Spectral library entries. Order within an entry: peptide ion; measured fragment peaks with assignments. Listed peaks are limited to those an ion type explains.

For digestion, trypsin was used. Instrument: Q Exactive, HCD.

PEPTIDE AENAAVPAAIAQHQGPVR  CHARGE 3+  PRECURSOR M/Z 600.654
1244.682 = 308 y12+
1147.624 = 122 y11+
1076.586 = 92 y10+
1005.575 = 93 y9+
891.451 = 939 b10-NH3+
875.434 = 69 y8-NH3+
821.432 = 207 y7+
804.418 = 764 y7-NH3+
707.897 = 72 y14++
693.377 = 187 y6+
672.385 = 92 y13++
622.846 = 999 y12++
614.333 = 124 y12-NH3++
574.316 = 60 y11++
556.317 = 197 y5+
539.306 = 88 y10++ M+1
538.802 = 80 y10++
503.284 = 133 y9++
457.203 = 59 b5+
428.261 = 169 y4+
386.167 = 97 b4+
369.141 = 81 b4-NH3+
368.156 = 61 b4-H2O+
353.218 = 78 int(PAAI)
315.130 = 214 b3+
313.187 = 285 int(IAQ)
257.124 = 349 int(NAA)
240.134 = 433 int(PAA)
201.087 = 337 b2+
197.129 = 98 int(VP)
186.087 = 228 int(NA)
175.119 = 225 y1+
173.092 = 346 a2+
169.097 = 169 int(PA)
158.092 = 103 y1-NH3+
143.082 = 57 int(AA)
141.102 = 63 int(PA-CO)
Posterior probability: 0.99